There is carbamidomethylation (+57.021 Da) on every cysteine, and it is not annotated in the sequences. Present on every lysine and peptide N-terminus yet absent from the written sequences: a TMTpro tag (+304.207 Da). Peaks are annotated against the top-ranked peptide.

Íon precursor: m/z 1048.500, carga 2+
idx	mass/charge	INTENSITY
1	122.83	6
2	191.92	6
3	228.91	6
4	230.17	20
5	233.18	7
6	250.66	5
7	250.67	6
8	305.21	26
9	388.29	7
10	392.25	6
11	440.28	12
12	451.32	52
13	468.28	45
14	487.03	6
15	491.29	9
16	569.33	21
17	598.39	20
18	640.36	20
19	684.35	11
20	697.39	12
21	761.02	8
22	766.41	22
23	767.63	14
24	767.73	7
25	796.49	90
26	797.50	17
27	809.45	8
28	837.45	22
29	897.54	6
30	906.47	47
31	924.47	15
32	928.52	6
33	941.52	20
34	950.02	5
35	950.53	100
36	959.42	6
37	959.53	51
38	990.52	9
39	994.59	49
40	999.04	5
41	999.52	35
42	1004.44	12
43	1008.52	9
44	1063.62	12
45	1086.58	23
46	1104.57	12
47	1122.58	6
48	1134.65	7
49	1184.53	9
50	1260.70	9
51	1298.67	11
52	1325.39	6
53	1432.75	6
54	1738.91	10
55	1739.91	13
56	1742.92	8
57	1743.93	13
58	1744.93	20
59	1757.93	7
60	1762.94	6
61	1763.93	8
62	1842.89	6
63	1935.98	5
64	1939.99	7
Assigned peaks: y1 +K at 451.32, y2 +F at 598.39, y4 +PT at 796.49, y5 +T at 897.54, y6 +P at 994.59, b1 +Y at 468.28, b2 +T at 569.33, b3 +A at 640.36, b4 +G at 697.39, y7-H3PO4 at 1063.62, y8-H3PO4 at 1134.65, b5-H3PO4 at 766.41, b6-H3PO4 at 837.45, b7-H3PO4 at 1004.44, a1 at 440.28, p-H3PO4++ at 999.52, tag ion at 305.21
Peptide candidates:
1) YTAGS[Phospho]AS[Phospho]PTPTFK - 0.98
Modifications: phosphorylation on S5 and phosphorylation on S7
Calculated mass: 2094.9925 Da
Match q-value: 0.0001
Source protein: Bridge-like lipid transfer protein family member 1 (Bltp1, A2AAE1)
Organism: Mus musculus
Stretches of unproven order: S5-S7, P10-T11

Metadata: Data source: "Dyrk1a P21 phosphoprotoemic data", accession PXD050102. Sample source (organism): Mus musculus. Experimental condition: material: whole brain; time: postnatal day 21; extract: phosphopeptide immunoaffinity enrichment. The peptides come from proteins digested with trypsin. Fragmentation by HCD; spectra measured on Orbitrap Fusion.